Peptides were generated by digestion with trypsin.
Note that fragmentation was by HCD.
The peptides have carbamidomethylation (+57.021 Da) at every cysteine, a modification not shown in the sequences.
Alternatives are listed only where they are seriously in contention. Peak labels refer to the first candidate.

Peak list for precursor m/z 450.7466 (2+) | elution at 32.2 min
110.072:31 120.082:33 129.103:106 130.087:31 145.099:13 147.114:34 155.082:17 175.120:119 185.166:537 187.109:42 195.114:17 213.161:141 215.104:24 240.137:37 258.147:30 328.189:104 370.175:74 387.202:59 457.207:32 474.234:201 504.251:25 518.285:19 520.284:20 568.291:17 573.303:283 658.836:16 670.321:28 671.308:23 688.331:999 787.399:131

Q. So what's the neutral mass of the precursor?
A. Subtract 1.00728 from the m/z and multiply the result by 2: 899.479 Da.

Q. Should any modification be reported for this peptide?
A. No, nothing to report.

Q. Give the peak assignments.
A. 688.331 [y6] | 185.166 [a2] | 573.303 [y5] | 474.234 [y4] | 213.161 [b2] | 787.399 [y7] | 175.120 [y1] | 328.189 [b3] | 370.175 [y3-NH3] | 387.202 [y3] | 187.109 [int(VS)] | 457.207 [y4-NH3] | 670.321 [y6-H2O] | 215.104 [int(VD)] | 671.308 [y6-NH3]

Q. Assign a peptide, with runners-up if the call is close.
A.
1. LVDVSPDR | 99%

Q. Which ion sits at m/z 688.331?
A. The peak at m/z 688.331 is the ion y6, which here means the last 6 residues (DVSPDR), charge 1+.

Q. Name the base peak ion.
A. Assignment for m/z 688.331: y6, i.e. the last 6 residues (DVSPDR), charge 1+.

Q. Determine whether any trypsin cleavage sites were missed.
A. Zero missed sites.

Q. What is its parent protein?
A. G2 and S phase-expressed protein 1 (GTSE1, Q9NYZ3), residues 590 to 597.